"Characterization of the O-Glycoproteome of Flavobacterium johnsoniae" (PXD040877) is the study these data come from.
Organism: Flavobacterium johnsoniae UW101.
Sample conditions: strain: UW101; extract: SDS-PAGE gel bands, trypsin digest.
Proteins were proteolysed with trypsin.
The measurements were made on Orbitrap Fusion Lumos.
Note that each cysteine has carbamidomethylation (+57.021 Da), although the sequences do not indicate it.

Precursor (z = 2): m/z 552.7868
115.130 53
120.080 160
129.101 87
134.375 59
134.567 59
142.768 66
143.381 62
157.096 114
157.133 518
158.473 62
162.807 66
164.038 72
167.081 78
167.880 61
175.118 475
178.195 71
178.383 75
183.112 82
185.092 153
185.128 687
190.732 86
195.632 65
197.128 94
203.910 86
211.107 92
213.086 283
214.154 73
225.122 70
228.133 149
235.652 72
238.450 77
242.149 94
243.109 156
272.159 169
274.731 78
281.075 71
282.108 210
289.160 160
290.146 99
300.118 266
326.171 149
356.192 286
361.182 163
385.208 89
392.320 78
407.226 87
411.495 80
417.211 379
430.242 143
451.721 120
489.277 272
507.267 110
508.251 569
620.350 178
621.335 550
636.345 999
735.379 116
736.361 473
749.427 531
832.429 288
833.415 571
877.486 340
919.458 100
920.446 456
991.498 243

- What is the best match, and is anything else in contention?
  #1 LASPDIFAN(deam)R [0.98]

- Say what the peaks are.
  175.12 y1+
290.15 y2+
361.18 y3+
508.25 y4+
621.34 y5+
736.36 y6+
833.42 y7+
417.21 y7++
920.45 y8+
185.13 b2+
272.16 b3+
451.72 y8-H2O++
157.13 a2+
157.10 SP-CO internal
167.08 SP-H2O internal
185.09 SP internal
213.09 PD internal
282.11 SPD-H2O internal
300.12 SPD internal
326.17 PDI internal
120.08 immonium F

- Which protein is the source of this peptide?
  Multifunctional fusion protein (secDF, A5FHP4), residues 145 to 154.

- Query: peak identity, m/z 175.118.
  Peak m/z 175.118 -> y1+: the last residue (R), charge 1+.